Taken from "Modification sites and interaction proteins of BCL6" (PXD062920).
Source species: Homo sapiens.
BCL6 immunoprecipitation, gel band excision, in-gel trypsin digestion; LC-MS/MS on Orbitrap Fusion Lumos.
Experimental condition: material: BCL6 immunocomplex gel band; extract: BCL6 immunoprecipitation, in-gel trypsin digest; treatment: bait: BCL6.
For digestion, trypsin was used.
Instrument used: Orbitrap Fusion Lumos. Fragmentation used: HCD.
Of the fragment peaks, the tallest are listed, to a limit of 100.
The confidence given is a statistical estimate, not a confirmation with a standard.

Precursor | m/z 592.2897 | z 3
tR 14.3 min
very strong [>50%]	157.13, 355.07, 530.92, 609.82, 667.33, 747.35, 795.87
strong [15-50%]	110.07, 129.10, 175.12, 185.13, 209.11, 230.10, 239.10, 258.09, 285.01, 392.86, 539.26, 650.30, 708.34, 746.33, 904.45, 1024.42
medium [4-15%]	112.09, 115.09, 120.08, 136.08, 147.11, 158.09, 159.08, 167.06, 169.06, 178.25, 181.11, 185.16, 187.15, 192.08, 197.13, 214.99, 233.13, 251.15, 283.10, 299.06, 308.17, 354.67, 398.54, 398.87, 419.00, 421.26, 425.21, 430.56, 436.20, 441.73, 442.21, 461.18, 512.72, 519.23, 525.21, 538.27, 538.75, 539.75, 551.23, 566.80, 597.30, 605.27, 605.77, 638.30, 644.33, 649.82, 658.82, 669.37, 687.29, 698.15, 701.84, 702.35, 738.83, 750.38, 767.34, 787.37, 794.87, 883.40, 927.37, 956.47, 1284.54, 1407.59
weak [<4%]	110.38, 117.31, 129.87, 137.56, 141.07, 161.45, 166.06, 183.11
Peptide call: ALPC(cam)DSARPVPGEYSR
How sure: 99%
Mods: carbamidomethylation on C4; Explained intensity: 49%; Backbone bonds with an ion: 8 of 15; From protein: B-cell lymphoma 6 protein (BCL6, P41182); Organism: Homo sapiens; Measured neutral mass: 1773.847 Da; Residues the ladder does not order: A1-L2, S6-R8, P9-V10, P11-E13, Y14-S15
Fragment annotation: 112.09: R-NH3 immonium, 136.08: Y immonium, 141.07: internal SA-H2O, 157.13: a2, 158.09: y1-NH3, 159.08: internal SA, 175.12: y1, 185.13: b2, 197.13: internal PV, 230.10: internal PC(cam)-CO, 258.09: internal PC(cam), 354.67: y6++, 425.21: y3, 436.20: b8++, 442.21: b4, 530.92: y14+++, 609.82: y11++, 658.82: y12-NH3++, 667.33: y12++, 687.29: internal PC(cam)DSAR, 708.34: y6, 738.83: y13-NH3++, 747.35: y13++, 787.37: y14-NH3++, 795.87: y14++, 904.45: y8